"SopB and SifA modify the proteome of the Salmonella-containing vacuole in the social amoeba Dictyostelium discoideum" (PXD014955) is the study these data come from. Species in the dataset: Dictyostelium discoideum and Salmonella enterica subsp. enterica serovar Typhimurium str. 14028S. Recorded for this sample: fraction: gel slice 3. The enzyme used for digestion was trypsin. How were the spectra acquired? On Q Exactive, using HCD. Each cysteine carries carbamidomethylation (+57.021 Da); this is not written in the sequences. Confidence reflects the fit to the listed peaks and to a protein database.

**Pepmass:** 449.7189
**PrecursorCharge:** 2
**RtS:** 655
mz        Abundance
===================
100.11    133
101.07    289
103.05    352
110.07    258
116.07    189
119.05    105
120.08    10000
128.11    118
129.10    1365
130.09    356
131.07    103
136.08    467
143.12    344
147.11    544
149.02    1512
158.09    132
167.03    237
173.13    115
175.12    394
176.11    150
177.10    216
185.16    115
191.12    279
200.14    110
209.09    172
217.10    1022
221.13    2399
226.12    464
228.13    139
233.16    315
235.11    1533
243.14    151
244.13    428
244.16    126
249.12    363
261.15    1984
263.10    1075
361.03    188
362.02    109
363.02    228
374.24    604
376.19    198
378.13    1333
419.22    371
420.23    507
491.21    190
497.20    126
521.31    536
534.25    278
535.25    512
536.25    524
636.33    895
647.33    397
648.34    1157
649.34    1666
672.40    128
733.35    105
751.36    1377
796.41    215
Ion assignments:
m/z 147.11: y1
m/z 261.15: y2
m/z 374.24: y3
m/z 521.31: y4
m/z 636.33: y5
m/z 751.36: y6
m/z 376.19: y6 2+
m/z 263.10: b2
m/z 378.13: b3
m/z 129.10: y1-H2O
m/z 130.09: y1-NH3
m/z 243.14: y2-H2O
m/z 244.13: y2-NH3
m/z 733.35: y6-H2O
m/z 235.11: a2
m/z 200.14: int(IN-CO)
m/z 228.13: int(IN)
m/z 491.21: int(DDFI)
m/z 120.08: immonium F
Proposed sequence: FDDFINK
Match probability: 0.99
Runners-up: none found
Modifications: none
Calculated mass: 897.4232 Da
Explained intensity: 58%